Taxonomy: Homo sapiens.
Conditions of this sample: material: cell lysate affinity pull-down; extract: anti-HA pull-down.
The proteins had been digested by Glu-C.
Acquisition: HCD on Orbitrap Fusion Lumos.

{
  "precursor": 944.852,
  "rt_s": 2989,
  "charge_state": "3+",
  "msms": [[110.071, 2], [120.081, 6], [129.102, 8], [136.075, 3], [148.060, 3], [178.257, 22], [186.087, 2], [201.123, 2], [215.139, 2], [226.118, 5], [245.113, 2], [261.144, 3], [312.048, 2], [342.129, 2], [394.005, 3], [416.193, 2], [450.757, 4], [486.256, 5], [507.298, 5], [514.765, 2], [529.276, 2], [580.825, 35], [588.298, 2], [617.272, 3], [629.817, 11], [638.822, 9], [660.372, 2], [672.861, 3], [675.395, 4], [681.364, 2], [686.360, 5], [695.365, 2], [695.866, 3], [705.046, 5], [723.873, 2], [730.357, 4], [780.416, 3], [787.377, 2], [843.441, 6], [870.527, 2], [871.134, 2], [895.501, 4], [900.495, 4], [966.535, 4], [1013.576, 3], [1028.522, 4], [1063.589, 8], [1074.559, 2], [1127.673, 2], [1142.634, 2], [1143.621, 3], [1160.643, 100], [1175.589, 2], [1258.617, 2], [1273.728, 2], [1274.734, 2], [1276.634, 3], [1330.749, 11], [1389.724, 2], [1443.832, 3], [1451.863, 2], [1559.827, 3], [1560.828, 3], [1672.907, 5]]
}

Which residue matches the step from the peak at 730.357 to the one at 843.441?
The residue matching the gap of 113.084 is leucine or isoleucine (L/I), residue mass 113.084.

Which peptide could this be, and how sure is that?
* MAGDNKLLGQFTLIGIPPAPRGVPQIE (99%)

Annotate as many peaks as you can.
- immonium F, 120.081
- y1, 148.060
- int GQ, 186.087
- int TL, 215.139
- int PQ, 226.118
- y2, 261.144
- y4, 486.256
- b10^2, 514.765
- y11^2, 580.825
- b11^2, 588.298
- b6, 617.272
- b12-H2O^2, 629.817
- b12^2, 638.822
- b13-H2O^2, 686.360
- b13^2, 695.365
- b13^2+i, 695.866
- b7, 730.357
- b15^2, 780.416
- b8, 843.441
- y8, 895.501
- y9, 966.535
- b10, 1028.522
- y10, 1063.589
- y11-H2O, 1142.634
- y11-NH3, 1143.621
- y11, 1160.643
- b11, 1175.589
- b12-H2O, 1258.617
- y12, 1273.728
- y12+i, 1274.734
- b12, 1276.634
- y13, 1330.749
- b13, 1389.724
- y14, 1443.832
- b15, 1559.827
- b15+i, 1560.828
- b16, 1672.907